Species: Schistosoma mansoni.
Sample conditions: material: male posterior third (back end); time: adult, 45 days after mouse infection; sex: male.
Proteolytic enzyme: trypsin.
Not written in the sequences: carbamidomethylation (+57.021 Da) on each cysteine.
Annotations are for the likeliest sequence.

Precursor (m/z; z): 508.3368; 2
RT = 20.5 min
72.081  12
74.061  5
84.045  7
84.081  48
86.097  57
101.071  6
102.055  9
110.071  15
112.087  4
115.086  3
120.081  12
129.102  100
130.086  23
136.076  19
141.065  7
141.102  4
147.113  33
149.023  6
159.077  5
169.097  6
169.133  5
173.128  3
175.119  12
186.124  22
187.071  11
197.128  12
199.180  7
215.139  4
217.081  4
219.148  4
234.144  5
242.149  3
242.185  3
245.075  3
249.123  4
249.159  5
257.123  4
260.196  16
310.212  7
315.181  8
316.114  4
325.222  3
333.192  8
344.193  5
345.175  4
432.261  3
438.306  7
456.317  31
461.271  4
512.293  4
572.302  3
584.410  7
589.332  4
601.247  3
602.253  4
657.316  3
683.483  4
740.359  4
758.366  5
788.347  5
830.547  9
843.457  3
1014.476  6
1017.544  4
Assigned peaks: y1+ +K 147.113, y2+ +L 260.196, y4+ +PV 456.317, y5+ +K 584.410, y6+ +V 683.483, y7+ +F 830.547, b2+ +GK 186.124, b3+ +F 333.192, b4+ +V 432.261, y1-H2O+ 129.102, y1-NH3+ 130.086, y2-H2O+ 242.185, y4-H2O+ 438.306, b2-NH3+ 169.097, b3-H2O+ 315.181, internal-PVL 310.212, internal-VKP 325.222, immonium V 72.081, immonium K-NH3 84.081, immonium L/I 86.097, immonium F 120.081
Interpretation: GKFVKPVLK
Confidence: confident
PTMs: none; Error: +0.1 ppm; Intensity explained: 63%; Cleavages seen: 6 of 8; Order not shown by the fragments: G1-K2, P6-V7